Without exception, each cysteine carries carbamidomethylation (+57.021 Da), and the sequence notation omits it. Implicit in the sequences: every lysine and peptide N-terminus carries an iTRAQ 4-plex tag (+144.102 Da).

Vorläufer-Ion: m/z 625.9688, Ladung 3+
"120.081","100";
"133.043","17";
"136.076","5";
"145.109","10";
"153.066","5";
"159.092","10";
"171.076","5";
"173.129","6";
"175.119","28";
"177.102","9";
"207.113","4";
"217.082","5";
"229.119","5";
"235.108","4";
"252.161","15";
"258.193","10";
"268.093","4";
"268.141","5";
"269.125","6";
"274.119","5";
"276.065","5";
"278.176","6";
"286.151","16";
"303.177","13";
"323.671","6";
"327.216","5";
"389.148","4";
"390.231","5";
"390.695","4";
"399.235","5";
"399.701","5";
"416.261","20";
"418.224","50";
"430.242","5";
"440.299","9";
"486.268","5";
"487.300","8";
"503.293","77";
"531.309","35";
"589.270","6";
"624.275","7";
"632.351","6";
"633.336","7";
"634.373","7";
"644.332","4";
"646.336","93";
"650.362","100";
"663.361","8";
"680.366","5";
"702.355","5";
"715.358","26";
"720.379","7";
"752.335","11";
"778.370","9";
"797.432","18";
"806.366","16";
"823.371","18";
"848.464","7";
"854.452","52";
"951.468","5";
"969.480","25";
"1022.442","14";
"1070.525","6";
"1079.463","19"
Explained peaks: 120.081 = F immonium, 650.362 = y5, 646.336 = b4, 503.293 = y4, 854.452 = y7, 418.224 = b2, 531.309 = b3, 175.119 = y1, 969.480 = y8, 416.261 = y3, 1079.463 = b8, 797.432 = y6, 133.043 = C(cam) immonium, 286.151 = y2-NH3, 806.366 = b5, 1022.442 = b7, 303.177 = y2, 258.193 = b1, 145.109 = tag ion, 778.370 = a5, 633.336 = y5-NH3, 1070.525 = y9, 632.351 = y5-H2O, 390.231 = a2, 951.468 = y8-H2O, 217.082 = int TD, 486.268 = y4-NH3, 276.065 = int DC, 399.235 = y3-NH3, 229.119 = int ID, 389.148 = int CID, 235.108 = int FS, 207.113 = int FS-CO
Match: LCIDCTDGFFSLQR
Confidence: 0.99
Next best: -
Elemental formula: C78[13C]3H126N21[15N]O25S2 | Matched intensity: 77% | Bond coverage: 13 of 13 | Protein match: Protein disulfide isomerase Creld2 (Creld2, Q9CYA0) | Observed mass: 1874.885 Da | Order taken from the database: none

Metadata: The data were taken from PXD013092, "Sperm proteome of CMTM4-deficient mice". Sample organism: Mus musculus. Conditions of this sample: material: sperm; itraq mix: Cmtm4 knockout and wild type. Enzyme used for proteolysis: trypsin. Measured on Q Exactive.